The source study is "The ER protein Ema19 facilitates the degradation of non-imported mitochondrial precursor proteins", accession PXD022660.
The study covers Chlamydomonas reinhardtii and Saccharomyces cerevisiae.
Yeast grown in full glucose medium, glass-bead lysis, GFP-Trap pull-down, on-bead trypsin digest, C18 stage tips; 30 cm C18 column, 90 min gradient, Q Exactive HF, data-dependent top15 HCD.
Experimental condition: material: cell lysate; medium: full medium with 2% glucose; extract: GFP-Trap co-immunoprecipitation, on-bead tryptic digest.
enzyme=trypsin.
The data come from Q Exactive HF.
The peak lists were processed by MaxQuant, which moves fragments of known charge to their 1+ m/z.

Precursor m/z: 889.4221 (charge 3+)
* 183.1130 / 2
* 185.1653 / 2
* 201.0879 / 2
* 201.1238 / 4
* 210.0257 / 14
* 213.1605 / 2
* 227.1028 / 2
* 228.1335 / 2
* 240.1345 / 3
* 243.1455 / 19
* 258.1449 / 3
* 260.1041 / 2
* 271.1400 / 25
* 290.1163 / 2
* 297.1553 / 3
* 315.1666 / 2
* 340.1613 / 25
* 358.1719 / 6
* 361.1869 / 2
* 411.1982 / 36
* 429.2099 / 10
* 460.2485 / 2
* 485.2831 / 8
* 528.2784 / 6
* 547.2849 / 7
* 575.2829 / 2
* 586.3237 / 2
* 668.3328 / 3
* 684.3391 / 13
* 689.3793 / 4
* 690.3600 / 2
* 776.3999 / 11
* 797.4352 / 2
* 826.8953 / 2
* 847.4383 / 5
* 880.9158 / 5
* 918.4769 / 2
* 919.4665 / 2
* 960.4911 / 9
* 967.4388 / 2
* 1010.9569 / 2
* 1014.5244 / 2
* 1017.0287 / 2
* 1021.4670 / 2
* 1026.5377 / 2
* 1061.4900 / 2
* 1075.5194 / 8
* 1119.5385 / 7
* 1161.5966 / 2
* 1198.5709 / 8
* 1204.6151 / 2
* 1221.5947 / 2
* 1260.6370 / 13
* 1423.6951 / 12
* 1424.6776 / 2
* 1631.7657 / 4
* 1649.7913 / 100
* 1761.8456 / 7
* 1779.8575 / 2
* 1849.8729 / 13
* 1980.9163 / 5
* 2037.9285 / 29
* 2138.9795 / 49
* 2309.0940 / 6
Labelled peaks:
361.1869	y3 +ADR
460.2485	y4 +V
547.2849	y5 +S
684.3391	y6 +H
797.4352	y7 +I
960.4911	y8 +Y
1075.5194	y9 +D
1260.6370	y11 +GK
1423.6951	y12 +Y
1649.7913	y14 +PE
1849.8729	y16 +AE
1980.9163	y17 +M
2037.9285	y18 +G
2138.9795	y19 +T
1119.5385	y20++ +V
2309.0940	y21 +A
1198.5709	y22++ +S
271.1400	b3 +[Carbamyl]-GGI
358.1719	b4 +S
429.2099	b5 +A
528.2784	b6 +V
1631.7657	y14-H2O
880.9158	y15-H2O++
1010.9569	y18-NH3++
1061.4900	y19-NH3++
340.1613	b4-H2O
411.1982	b5-H2O
668.3328	b8-H2O
243.1455	a3
183.1130	internal-IS-H2O
201.0879	internal-AE
201.1238	internal-IS
227.1028	internal-EP
240.1345	internal-GIS-H2O
258.1449	internal-GIS
290.1163	internal-TGM
575.2829	internal-PEYGK
Peptide call: [Carbamyl]-GGISAVTGMAEPEYGKDYIHSVADR
Conf.: highly likely, 85%
Could also be: nothing close
Monoisotopic mass: 2665.2442 Da | Mass error: +0.1 ppm | Precursor neutral mass: 2665.244 Da